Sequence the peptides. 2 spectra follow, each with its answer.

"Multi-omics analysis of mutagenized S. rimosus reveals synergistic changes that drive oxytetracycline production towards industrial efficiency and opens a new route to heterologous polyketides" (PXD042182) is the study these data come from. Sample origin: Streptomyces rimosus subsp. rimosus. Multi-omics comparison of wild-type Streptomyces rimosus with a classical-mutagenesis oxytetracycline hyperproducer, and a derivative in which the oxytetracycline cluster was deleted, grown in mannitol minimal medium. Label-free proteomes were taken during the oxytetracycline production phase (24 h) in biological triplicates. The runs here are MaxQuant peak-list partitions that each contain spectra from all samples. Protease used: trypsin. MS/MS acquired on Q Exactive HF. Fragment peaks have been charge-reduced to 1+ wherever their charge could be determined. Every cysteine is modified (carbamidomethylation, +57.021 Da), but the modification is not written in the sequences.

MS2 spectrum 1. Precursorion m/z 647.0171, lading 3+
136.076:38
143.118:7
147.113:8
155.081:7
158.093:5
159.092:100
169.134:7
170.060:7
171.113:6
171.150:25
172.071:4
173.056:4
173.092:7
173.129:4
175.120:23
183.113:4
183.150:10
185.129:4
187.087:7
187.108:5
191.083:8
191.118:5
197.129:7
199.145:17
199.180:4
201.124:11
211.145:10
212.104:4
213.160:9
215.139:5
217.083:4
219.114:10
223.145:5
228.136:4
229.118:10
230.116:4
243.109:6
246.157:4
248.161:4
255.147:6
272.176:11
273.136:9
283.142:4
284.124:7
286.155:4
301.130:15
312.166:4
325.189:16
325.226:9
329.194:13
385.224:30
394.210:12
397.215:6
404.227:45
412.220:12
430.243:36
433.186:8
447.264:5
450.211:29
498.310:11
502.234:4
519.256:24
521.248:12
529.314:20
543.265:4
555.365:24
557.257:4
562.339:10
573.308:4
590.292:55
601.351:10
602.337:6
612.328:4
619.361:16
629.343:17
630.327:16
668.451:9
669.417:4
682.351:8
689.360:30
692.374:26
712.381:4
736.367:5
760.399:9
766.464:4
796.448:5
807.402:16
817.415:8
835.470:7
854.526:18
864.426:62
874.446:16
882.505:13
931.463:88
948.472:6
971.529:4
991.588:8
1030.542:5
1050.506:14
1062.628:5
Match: VVWLPLNSVGGGAVADTGAR [fairly confident, 90%]
Peak identities: 175.120 y1; 246.157 y2; 404.227 y4; 519.256 y5; 590.292 y6; 689.360 y7; 760.399 y8; 817.415 y9; 874.446 y10; 931.463 y11; 1030.542 y12; 199.145 b2; 385.224 b3; 498.310 b4; 158.093 y1-NH3; 286.155 y3-NH3; 171.150 a2; 172.071 int. GGG; 212.104 int. TGA-H2O; 228.136 int. GAV; 230.116 int. TGA; 243.109 int. GGGA; 325.189 int. PLN; 412.220 int. PLNS; 159.092 imm W
Looks chimeric with: HYSTGALFAHWIPVLAR, charge 3, m/z 647.02; its peaks: 301.130 b2; 555.365 y5; 668.451 y6; 854.526 y7; 991.588 y8; 1062.628 y9

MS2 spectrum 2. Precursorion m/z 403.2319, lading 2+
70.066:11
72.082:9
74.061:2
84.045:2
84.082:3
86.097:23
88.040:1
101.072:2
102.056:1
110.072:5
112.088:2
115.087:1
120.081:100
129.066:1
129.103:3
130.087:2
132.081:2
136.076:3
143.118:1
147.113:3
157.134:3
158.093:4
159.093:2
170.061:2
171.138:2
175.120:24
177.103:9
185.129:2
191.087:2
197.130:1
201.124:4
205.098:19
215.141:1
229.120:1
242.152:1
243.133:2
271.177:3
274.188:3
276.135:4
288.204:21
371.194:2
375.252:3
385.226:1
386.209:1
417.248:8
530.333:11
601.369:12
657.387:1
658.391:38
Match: FGALELR [confident, 99%]
Peak identities: 175.120 y1; 288.204 y2; 417.248 y3; 530.333 y4; 601.369 y5; 658.391 y6; 205.098 b2; 276.135 b3; 158.093 y1-NH3; 271.177 y2-NH3; 177.103 a2; 101.072 int. GA-CO; 129.066 int. GA; 157.134 int. AL-CO; 185.129 int. AL; 215.141 int. LE-CO; 242.152 int. GAL; 243.133 int. LE; 371.194 int. GALE; 84.045 imm E-H2O; 86.097 imm L/I; 102.056 imm E; 112.088 imm R-NH3; 120.081 imm F